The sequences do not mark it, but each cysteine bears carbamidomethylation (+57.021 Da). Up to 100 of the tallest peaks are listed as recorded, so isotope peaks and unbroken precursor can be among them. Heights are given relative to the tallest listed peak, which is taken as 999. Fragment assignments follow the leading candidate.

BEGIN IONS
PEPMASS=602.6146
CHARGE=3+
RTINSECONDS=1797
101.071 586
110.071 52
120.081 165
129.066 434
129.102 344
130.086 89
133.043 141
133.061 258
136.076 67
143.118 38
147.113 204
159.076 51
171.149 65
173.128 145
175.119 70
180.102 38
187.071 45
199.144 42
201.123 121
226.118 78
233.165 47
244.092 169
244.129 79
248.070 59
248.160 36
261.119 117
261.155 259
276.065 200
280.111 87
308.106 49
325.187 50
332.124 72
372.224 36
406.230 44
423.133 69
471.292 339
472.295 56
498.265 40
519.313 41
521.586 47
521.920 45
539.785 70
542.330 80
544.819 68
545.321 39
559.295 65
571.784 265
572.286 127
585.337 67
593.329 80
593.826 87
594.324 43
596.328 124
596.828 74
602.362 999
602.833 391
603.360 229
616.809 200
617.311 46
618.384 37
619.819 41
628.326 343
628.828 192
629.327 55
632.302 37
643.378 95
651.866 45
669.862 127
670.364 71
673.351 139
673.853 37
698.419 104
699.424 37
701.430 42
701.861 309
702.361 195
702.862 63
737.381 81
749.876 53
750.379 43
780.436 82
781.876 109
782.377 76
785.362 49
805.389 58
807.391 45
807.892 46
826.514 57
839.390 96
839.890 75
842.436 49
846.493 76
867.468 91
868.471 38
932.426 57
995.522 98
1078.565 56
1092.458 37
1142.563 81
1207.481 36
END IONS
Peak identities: 147.11 = y1+ | 261.16 = y2+ | 471.29 = y4+ | 542.33 = y5+ | 643.38 = y6+ | 780.44 = y7+ | 867.47 = y8+ | 995.52 = y9+ | 498.27 = y9++ | 1142.56 = y10+ | 571.78 = y10++ | 628.33 = y11++ | 701.86 = y12++ | 781.88 = y13++ | 521.59 = y13+++ | 839.39 = y14++ | 129.07 = b2+ | 244.09 = b3+ | 129.10 = y1-H2O+ | 130.09 = y1-NH3+ | 244.13 = y2-NH3+ | 1078.57 = y10-CH4SO+ | 539.79 = y10-CH4SO++ | 596.33 = y11-CH4SO++ | 619.82 = y11-NH3++ | 669.86 = y12-CH4SO++ | 749.88 = y13-CH4SO++ | 807.39 = y14-CH4SO++ | 101.07 = a2+ | 159.08 = int(AD-CO) | 187.07 = int(AD) | 248.07 = int(DC-CO) | 276.07 = int(DC) | 280.11 = int(CF-CO) | 308.11 = int(CF) | 325.19 = int(PIN) | 423.13 = int(DCF) | 110.07 = imm. H | 120.08 = imm. F | 133.04 = imm. C(cam) | 472.30 = y4+ M+1 | 521.92 = y13+++ M+1 | 572.29 = y10++ M+1 | 596.83 = y11-CH4SO++ M+1 | 628.83 = y11++ M+1 | 629.33 = y11++ M+2 | 670.36 = y12-CH4SO++ M+1 | 702.36 = y12++ M+1 | 702.86 = y12++ M+2 | 750.38 = y13-CH4SO++ M+1 | 782.38 = y13++ M+1 | 807.89 = y14-CH4SO++ M+1 | 839.89 = y14++ M+1 | 868.47 = y8+ M+1
Top hit: GADCFLM[Oxidation]QSHTAPINK
Probability correct: 99%
Modified residues: oxidation on M7
Precursor error: -0.9 ppm
Share of listed intensity explained: 60%
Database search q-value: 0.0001
From protein: Ribose-phosphate pyrophosphokinase (prs, A0A2A2UD65)
Protein positions: 58-73
Taxon: Streptomyces albidoflavus
Order taken from the database: G1-A2, P13-I14

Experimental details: Digestion was done with trypsin. Setup: Orbitrap Exploris 480, HCD.